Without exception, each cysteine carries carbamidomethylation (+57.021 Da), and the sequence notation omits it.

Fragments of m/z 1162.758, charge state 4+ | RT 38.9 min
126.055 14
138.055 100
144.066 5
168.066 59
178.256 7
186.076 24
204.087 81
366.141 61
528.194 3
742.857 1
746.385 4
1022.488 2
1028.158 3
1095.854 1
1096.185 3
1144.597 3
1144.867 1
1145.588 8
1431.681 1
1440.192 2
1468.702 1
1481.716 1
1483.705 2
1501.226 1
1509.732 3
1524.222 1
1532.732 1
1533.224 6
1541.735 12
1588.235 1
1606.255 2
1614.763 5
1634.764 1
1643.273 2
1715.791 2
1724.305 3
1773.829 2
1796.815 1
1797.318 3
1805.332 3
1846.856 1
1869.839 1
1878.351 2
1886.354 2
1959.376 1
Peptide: unassigned
Observed mass: 4647.003 Da

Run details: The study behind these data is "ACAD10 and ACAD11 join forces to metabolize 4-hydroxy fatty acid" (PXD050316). Sample origin: Homo sapiens. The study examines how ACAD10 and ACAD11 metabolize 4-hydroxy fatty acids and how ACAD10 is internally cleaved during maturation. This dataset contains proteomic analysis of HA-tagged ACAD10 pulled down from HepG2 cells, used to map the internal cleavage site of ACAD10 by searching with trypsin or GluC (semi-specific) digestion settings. Recorded for this sample: material: cell lysate affinity pull-down; extract: anti-HA pull-down. The proteins underwent Glu-C digestion. MS2 spectra: HCD, acquired on Orbitrap Fusion Lumos.